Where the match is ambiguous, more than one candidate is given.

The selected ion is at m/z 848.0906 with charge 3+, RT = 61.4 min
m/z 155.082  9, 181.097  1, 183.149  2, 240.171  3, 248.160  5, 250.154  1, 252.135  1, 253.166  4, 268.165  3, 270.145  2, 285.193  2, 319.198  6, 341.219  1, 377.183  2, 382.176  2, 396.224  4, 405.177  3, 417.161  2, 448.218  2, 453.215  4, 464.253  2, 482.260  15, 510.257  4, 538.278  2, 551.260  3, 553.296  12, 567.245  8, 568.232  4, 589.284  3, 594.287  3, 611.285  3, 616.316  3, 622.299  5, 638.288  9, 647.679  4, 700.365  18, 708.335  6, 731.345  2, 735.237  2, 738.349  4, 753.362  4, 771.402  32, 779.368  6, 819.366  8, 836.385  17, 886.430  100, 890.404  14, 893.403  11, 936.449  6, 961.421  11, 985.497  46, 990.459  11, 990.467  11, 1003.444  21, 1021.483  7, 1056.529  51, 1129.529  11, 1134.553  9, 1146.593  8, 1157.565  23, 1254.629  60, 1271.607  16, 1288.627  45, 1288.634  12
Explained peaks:
mz,ion
155.08,b2
240.17,a3
248.16,y2
250.15,b3-H2O
252.14,int(PTA-H2O)
268.17,b3
270.15,int(PTA)
319.20,y3
382.18,int(FAY)
396.22,b4
405.18,int(N(+0.98)AFA)
453.22,int(AFAY)
464.25,y4-H2O
482.26,y4
553.30,y5
700.37,y6
771.40,y7
836.39,b8-NH3
886.43,y8
985.50,y9
990.47,b9
1056.53,y10
1129.53,y21-NH3++
1254.63,y12
1271.61,b12-NH3
1288.63,b12
Rank 1: GPIQNLDDHLANPTAVN(+0.98)AFAYATK, probability 99%
Theoretical neutral mass: 2541.2500 Da | Bonds covered: 14 of 23 | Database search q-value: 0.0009 | Residues whose order the peaks leave open: G1-P2, N5-H9, L10-N12, P13-T14, T23-K24

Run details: Sample species: Chlamydomonas reinhardtii. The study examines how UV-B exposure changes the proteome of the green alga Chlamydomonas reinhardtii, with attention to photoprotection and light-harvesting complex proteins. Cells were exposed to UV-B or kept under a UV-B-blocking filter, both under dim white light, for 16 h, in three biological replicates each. Conditions of this sample: material: cells, membrane-enriched pellet; treatment: UV-B; time: 16 h; medium: High Salt Medium. Digested with trypsin. Instrument used: Q Exactive HF.